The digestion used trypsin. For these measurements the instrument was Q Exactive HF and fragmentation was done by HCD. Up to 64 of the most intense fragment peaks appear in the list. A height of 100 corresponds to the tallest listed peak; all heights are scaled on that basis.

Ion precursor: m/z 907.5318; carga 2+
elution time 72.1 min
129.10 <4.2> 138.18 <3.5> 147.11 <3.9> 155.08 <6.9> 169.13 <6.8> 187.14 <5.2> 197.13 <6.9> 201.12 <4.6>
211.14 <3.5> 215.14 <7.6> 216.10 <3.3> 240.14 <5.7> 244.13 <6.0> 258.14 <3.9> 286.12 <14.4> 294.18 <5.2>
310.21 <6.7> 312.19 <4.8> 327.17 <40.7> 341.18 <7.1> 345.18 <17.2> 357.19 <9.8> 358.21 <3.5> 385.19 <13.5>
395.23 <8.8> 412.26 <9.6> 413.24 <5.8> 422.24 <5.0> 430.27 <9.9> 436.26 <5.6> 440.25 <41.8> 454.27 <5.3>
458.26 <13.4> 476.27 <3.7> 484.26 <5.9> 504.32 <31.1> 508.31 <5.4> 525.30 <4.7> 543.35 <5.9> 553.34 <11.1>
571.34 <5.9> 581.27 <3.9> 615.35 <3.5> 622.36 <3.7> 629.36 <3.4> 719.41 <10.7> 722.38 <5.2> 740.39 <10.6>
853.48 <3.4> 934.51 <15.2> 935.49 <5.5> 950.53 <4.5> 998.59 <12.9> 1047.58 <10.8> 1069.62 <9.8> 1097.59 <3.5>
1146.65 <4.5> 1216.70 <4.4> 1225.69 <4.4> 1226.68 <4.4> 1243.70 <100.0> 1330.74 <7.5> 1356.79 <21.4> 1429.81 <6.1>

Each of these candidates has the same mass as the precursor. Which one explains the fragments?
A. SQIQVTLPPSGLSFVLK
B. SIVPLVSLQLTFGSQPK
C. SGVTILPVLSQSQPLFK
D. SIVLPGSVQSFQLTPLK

(C)

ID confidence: near certain, 99%
Identified fragments: 129.10 is y1-H2O | 147.11 is y1 | 169.13 is internal PV-CO | 187.14 is internal TI-CO | 197.13 is internal PV | 201.12 is internal VT | 211.14 is internal LP | 215.14 is internal TI | 216.10 is internal SQ | 240.14 is internal GVT-H2O | 244.13 is b3 | 258.14 is internal GVT | 294.18 is y2 | 310.21 is internal LPV | 327.17 is b4-H2O | 345.18 is b4 | 430.27 is a5 | 440.25 is b5-H2O | 458.26 is b5 | 504.32 is y4 | 525.30 is internal PVLSQ | 543.35 is a6 | 571.34 is b6 | 615.35 is y5-NH3 | 622.36 is y11++ | 719.41 is y6 | 934.51 is y8 | 1047.58 is y9 | 1146.65 is y10 | 1225.69 is y11-H2O | 1226.68 is y11-NH3 | 1243.70 is y11 | 1356.79 is y12